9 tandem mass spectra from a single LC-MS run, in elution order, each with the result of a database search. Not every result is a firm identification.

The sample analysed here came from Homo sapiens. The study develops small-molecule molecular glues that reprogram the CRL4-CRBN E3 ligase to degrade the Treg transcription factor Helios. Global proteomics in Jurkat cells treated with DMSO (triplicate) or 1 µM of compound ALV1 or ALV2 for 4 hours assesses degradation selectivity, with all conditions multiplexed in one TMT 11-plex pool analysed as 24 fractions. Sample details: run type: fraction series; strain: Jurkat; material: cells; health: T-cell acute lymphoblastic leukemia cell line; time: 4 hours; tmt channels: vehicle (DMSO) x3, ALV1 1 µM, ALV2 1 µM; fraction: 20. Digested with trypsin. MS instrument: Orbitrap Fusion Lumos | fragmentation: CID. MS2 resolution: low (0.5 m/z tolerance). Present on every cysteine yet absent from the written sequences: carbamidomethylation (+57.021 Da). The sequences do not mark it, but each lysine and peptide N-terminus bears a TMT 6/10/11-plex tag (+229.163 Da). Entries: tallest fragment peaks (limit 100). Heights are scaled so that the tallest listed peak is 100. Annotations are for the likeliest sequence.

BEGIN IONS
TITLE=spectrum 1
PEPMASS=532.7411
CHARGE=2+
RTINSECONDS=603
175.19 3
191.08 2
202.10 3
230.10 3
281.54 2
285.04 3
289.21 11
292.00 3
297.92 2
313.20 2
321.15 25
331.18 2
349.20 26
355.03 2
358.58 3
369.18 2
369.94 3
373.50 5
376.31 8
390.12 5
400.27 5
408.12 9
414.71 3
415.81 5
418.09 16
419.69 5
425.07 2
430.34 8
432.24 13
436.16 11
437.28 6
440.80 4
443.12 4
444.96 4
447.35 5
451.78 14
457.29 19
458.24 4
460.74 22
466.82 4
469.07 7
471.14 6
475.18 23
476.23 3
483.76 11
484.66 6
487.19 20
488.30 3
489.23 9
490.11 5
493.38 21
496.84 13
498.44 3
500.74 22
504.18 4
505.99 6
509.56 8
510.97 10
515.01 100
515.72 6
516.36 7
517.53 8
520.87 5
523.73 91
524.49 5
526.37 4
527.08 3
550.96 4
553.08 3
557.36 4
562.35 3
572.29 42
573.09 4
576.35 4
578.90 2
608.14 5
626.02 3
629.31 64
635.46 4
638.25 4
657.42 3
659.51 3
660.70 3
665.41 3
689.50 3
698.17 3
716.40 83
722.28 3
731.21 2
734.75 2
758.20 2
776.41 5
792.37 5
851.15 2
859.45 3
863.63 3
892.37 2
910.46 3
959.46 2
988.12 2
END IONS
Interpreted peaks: none
Best match: none found
Observed mass: 1063.468 Da

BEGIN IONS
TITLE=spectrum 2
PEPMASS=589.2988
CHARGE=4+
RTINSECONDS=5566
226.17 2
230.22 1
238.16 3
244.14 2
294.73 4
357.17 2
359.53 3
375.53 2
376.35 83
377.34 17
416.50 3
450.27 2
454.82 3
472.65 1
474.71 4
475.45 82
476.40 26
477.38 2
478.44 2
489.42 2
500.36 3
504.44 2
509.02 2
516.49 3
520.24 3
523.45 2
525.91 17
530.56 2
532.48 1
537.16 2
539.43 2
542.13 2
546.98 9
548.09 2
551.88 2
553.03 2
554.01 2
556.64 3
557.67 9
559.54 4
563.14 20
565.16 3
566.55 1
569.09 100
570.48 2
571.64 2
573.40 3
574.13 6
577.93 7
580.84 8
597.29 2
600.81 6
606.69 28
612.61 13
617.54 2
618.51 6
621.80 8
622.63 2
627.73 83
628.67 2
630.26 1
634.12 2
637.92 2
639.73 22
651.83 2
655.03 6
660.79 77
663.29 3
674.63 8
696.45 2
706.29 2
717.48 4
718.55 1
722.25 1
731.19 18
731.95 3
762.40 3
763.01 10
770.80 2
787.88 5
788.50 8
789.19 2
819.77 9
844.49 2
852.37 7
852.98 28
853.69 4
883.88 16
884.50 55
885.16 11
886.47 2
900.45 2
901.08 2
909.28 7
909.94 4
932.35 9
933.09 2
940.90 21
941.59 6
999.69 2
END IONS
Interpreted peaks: none
Best match: unknown
Observed mass: 2353.166 Da

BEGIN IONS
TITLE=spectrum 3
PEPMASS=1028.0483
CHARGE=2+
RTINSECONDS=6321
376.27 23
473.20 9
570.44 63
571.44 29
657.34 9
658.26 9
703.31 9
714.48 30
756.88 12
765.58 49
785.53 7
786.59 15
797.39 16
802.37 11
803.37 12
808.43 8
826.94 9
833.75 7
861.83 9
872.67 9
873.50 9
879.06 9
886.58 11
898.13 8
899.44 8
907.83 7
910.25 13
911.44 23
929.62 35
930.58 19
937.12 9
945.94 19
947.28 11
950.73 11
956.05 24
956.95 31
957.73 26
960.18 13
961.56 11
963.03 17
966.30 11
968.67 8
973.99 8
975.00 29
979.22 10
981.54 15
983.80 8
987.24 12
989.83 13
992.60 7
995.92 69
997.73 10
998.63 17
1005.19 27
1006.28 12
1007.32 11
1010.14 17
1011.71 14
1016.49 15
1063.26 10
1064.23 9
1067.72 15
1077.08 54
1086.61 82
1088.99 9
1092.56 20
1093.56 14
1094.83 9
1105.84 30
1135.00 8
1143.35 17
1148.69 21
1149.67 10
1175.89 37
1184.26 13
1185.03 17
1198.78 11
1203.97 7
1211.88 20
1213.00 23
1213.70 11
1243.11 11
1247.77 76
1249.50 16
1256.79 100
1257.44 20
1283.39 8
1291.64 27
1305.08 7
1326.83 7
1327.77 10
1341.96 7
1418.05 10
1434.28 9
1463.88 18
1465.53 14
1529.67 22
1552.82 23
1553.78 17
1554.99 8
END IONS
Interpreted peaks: none
Best match: unknown
Observed mass: 2054.082 Da

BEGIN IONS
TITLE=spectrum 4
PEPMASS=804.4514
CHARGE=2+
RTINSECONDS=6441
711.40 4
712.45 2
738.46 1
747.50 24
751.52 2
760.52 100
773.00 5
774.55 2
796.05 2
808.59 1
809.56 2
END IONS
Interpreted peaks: none
Best match: no reliable match
Observed mass: 1606.888 Da

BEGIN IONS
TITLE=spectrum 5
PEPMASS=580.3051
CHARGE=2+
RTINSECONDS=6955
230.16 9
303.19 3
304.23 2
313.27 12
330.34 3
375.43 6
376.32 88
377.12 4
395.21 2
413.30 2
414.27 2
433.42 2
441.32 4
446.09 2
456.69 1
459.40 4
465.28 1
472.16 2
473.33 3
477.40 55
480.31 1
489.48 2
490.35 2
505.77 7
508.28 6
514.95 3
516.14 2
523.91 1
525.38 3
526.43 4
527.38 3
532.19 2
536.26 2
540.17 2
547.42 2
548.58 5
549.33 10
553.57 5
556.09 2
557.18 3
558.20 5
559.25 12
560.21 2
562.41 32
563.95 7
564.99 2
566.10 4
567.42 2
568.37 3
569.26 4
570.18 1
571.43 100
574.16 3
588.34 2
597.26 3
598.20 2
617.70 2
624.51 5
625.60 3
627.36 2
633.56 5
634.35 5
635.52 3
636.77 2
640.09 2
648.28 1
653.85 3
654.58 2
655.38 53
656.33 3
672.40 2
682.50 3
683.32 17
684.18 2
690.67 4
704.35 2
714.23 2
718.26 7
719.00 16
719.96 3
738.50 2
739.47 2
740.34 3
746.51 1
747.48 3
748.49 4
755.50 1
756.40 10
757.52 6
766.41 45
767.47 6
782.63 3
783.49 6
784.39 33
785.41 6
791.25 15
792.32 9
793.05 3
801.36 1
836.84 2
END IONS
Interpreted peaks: none
Best match: no peptide assigned
Observed mass: 1158.596 Da

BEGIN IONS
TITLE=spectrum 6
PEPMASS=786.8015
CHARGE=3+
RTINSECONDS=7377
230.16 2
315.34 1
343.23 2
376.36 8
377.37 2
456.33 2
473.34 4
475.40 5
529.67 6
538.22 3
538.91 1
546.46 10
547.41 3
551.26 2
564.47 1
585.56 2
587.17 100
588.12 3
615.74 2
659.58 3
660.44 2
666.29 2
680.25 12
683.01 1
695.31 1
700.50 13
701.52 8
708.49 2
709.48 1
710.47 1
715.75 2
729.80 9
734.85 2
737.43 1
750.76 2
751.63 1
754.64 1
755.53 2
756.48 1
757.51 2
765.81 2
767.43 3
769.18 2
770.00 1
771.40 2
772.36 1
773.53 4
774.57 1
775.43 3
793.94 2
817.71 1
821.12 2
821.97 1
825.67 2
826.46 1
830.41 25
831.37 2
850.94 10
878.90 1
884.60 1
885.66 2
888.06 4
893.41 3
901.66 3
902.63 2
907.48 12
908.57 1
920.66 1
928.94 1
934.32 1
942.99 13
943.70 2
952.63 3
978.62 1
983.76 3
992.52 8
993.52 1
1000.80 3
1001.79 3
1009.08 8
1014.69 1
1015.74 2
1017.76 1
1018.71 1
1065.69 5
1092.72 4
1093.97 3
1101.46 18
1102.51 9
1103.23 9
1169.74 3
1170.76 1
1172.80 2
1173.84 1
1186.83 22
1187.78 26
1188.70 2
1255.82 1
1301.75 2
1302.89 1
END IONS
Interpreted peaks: none
Best match: unidentified
Observed mass: 2357.383 Da

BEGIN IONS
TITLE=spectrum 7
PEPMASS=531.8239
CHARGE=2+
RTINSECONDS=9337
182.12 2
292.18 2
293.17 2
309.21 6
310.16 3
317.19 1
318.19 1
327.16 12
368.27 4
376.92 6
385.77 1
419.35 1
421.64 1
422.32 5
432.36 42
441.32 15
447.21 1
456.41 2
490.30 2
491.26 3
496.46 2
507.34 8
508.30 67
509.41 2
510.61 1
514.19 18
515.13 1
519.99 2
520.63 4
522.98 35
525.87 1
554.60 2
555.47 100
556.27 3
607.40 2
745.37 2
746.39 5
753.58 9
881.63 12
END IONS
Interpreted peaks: none
Best match: not identified
Observed mass: 1061.633 Da

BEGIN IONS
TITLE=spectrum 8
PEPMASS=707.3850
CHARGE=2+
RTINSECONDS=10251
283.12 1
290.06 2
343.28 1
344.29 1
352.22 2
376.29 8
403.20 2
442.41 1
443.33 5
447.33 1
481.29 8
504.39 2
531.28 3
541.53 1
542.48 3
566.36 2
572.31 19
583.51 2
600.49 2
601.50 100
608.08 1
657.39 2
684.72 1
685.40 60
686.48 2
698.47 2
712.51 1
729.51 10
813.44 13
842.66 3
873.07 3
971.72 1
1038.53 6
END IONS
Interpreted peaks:
y1 +K	376.29
y2 +Q	504.39
y3 +P	601.50
b4	813.44
b6 +PQ	1038.53
y3-18	583.51
precursor-18(2+)	698.47
Best match: FCEFPQK
Certainty: 25%
Observed mass: 1412.755 Da

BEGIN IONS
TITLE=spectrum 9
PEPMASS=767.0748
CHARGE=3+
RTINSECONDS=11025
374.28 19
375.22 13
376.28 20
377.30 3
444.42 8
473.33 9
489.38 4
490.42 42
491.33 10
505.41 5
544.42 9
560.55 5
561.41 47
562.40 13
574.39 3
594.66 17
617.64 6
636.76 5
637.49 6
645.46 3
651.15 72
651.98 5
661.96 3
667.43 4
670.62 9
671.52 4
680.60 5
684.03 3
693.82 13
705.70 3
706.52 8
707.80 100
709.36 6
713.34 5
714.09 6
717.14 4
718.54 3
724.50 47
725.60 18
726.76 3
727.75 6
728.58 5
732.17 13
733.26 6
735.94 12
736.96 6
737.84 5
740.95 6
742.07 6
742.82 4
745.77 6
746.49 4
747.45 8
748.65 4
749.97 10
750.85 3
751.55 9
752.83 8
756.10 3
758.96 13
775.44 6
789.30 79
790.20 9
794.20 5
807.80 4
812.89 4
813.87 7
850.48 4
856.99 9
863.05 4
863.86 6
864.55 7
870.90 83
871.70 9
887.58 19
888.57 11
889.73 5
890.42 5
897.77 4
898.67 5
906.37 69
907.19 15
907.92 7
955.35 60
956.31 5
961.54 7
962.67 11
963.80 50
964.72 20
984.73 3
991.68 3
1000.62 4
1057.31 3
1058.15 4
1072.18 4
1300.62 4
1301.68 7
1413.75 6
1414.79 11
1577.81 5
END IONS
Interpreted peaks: none
Best match: unknown
Observed mass: 2298.203 Da